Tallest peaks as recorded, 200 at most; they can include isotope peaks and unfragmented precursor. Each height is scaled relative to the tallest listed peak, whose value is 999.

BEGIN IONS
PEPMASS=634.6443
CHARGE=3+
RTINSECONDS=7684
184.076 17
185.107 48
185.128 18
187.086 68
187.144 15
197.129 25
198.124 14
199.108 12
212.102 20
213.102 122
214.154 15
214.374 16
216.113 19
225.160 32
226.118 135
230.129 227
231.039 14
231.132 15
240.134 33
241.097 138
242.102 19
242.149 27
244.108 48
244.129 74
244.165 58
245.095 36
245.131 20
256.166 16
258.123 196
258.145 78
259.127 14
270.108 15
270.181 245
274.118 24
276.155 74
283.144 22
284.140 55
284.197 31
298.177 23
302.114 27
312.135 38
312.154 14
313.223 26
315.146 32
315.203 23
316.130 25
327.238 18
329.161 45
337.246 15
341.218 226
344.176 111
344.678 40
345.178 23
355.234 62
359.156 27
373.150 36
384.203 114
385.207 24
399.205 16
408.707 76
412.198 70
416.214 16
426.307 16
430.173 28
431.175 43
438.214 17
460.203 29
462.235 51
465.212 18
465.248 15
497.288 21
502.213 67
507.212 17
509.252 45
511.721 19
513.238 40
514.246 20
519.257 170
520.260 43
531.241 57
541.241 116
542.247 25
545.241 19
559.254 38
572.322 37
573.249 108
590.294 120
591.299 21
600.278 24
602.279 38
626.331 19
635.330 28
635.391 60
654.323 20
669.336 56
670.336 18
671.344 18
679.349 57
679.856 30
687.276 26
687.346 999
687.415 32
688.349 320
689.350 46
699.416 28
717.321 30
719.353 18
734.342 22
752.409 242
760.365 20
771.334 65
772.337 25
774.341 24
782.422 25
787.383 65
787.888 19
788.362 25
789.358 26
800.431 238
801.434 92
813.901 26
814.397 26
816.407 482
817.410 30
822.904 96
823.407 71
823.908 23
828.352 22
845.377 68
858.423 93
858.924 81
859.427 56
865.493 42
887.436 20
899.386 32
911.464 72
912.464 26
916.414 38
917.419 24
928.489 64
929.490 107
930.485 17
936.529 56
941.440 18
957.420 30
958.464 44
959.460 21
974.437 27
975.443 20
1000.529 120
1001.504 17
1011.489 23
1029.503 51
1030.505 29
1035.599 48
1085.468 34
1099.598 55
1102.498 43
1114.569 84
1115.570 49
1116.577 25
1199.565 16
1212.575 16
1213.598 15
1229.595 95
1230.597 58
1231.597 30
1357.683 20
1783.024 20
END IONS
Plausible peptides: {"WAATDKDWQLPAGWEK": "secure"}
PTMs: none
Elemental formula: C89H124N22O25
Calculated mass: 1900.9108 Da
Bonds covered: 13 of 15
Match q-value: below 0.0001
Protein: DsrK protein (dsrK, Q8KAC0)
Residues: 65-80
Order not fixed by the main ion series: T4-D5, E15-K16
Peak assignments: internal QL-CO 214.154; internal GW-CO 216.113; internal PAG 226.118; a2 230.129; a2 isotope 231.132; internal QL 242.149; internal GW 244.108; internal DK 244.129; internal DK isotope 245.131; b2 258.123; y2-H2O 258.145; b2 isotope 259.127; internal DW-CO 274.118; y2 276.155; internal DW 302.114; internal WQ 315.146; internal WE 316.130; b3 329.161; y6^2 344.176; y6^2 isotope 344.678; internal TDK 345.178; internal DKD 359.156; internal GWE 373.150; b4-H2O 412.198; internal ATDK 416.214; internal DWQ 430.173; internal TDKD 460.203; y3 462.235; y4 519.257; y4 isotope 520.260; internal PAGWE 541.241; internal PAGWE isotope 542.247; b5 545.241; y5 590.294; y5 isotope 591.299; y6-H2O 669.336; y6-H2O isotope 670.336; y11^2 679.349; y11^2 isotope 679.856; y6 687.346; y6 isotope 688.349; y6 2nd isotope 689.350; a7 760.365; b7-NH3 771.334; b7-NH3 isotope 772.337; y7-H2O 782.422; y13^2 787.383; y13^2 isotope 787.888; b7 788.362; y7 800.431; y7 isotope 801.434; y14^2 822.904; y14^2 isotope 823.407; y14^2 2nd isotope 823.908; y15^2 858.423; y15^2 isotope 858.924; y15^2 2nd isotope 859.427; y8-NH3 911.464; y8-NH3 isotope 912.464; y8 928.489; b8 974.437; b8 isotope 975.443; b9-NH3 1085.468; b9 1102.498; y9 1114.569; y9 isotope 1115.570; y9 2nd isotope 1116.577; y10-NH3 1212.575; y10 1229.595; y10 isotope 1230.597; y10 2nd isotope 1231.597; y11 1357.683
Likely co-fragmented peptide: AVVAIPM[+15.9949]WAAPK, charge 2, m/z 635.35; its peaks: y2 244.165; b3 270.181; y3 315.203; b4 341.218; y5 572.322; y6 719.353; y7 816.407; y8 929.490; y9 1000.529; y10 1099.598

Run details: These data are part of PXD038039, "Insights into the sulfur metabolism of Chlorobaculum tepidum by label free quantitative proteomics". Species: Chlorobaculum tepidum TLS. Conditions of this sample: material: whole cell lysate; time: 40 hours post incubation. The sample was digested using trypsin. How were the ions fragmented? By HCD.